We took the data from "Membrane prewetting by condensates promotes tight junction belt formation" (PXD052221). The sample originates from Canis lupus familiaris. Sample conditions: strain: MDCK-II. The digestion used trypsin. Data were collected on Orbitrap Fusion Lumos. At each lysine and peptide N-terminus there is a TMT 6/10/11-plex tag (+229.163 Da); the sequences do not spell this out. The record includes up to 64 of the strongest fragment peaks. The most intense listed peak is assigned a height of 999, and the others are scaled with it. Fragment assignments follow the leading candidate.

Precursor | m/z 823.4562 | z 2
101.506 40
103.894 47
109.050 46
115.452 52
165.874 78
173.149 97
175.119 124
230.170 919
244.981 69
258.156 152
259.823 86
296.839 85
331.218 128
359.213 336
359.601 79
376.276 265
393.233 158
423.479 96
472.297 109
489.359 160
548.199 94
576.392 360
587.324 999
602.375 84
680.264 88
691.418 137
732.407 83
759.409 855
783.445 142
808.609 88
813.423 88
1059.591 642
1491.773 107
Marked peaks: 376.28 is y1+ +K, 489.36 is y2+ +L, 576.39 is y3+ +S, 691.42 is y4+ +D, 1059.59 is y8+, 359.21 is b1+ +E, 472.30 is b2+ +L, 587.32 is b3+ +D, 813.42 is b5+ +PE, 331.22 is a1+, 230.17 is whole tag
Proposed peptide: ELDPEAADSLK - 0.99
PTMs: only the fixed ones; Elemental formula: C66[13C]8H122N14[15N]2O25; Share of listed intensity explained: 60%; Backbone bonds with an ion: 8 of 10; Protein: Unc-13 homolog B (UNC13B, A0A8C0RK86); Protein's organism: Canis lupus; Measured neutral mass: 1644.898 Da; Order taken from the database: P4-E5